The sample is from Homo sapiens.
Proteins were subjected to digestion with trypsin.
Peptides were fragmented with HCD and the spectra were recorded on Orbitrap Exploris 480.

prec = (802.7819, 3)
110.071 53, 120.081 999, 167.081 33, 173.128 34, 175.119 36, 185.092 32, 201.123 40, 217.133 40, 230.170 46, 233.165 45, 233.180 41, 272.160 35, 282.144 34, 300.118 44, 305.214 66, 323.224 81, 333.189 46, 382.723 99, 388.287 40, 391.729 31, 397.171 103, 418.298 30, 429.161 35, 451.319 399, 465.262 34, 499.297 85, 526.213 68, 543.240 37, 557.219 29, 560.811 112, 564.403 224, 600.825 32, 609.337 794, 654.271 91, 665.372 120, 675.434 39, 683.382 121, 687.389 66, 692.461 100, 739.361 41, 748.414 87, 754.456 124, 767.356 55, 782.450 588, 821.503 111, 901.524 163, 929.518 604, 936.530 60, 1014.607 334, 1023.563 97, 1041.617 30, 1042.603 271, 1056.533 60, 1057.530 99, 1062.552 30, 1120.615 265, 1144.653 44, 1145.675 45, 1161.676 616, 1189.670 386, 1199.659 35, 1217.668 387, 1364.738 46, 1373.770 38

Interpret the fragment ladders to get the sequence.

The precursor sits at m/z 802.7819 with charge 3+, so the neutral mass is 2405.324 Da.

y series, C-terminal end first, starting from the mass of water plus a proton (19.018):
y1 451.319: +432.301 = K(+304.21)
y2 564.403: +113.084 = L/I
y3 692.461: +128.058 = Q
y4 821.503: +129.042 = E
y5 936.530: +115.027 = D
y6 1023.563: +87.033 = S
y7 1120.615: +97.052 = P
y8 1217.668: +97.053 = P
y9 1364.738: +147.070 = F
The whole peptide (MH+) lies 1041.59 above the last y ion, matching a stretch of undetermined residues

Starting from a proton (1.007), the b series reads from the N-terminus:
b? 499.297: +498.290 = a stretch of undetermined residues
b? 683.382: +184.085 = a mass that would fit P + S
b? 782.450: +99.068 = V
b? 929.518: +147.068 = F
b? 1042.603: +113.085 = L/I
b? 1189.670: +147.067 = F

Putting the steps together: <498.290><184.085>VFLFPPSDEQLK[+304.2071]. This is not a full sequence. Any L could be I.

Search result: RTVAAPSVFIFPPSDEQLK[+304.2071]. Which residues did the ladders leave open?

498.290 Da is RTVAA, whose residues add up to 498.291.
184.085 Da is PS, whose residues add up to 184.085.
Peptide mass: 2405.328 Da (calculated).

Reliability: 99%
Annotation: 451.319: y1, 564.403: y2, 692.461: y3, 821.503: y4, 936.530: y5, 1023.563: y6, 1120.615: y7, 560.811: y7^2, 1217.668: y8, 609.337: y8^2, 1364.738: y9, 499.297: b5, 683.382: b7, 782.450: b8, 391.729: b8^2, 929.518: b9, 465.262: b9^2, 1042.603: b10, 1189.670: b11, 675.434: y3-17, 1199.659: y8-18, 600.825: y8-17^2, 665.372: b7-18, 333.189: b7-18^2, 382.723: b8-18^2, 754.456: a8, 901.524: a9, 1014.607: a10, 1161.676: a11, 167.081: int(PS-18), 173.128: int(TV-28), 185.092: int(PS), 201.123: int(TV), 272.160: int(TVA), 282.144: int(PPS), 300.118: int(PSD), 397.171: int(PPSD), 429.161: int(PSDE), 526.213: int(PPSDE), 557.219: int(PSDEQ), 654.271: int(PPSDEQ), 120.081: imm(F), 305.214: tag ion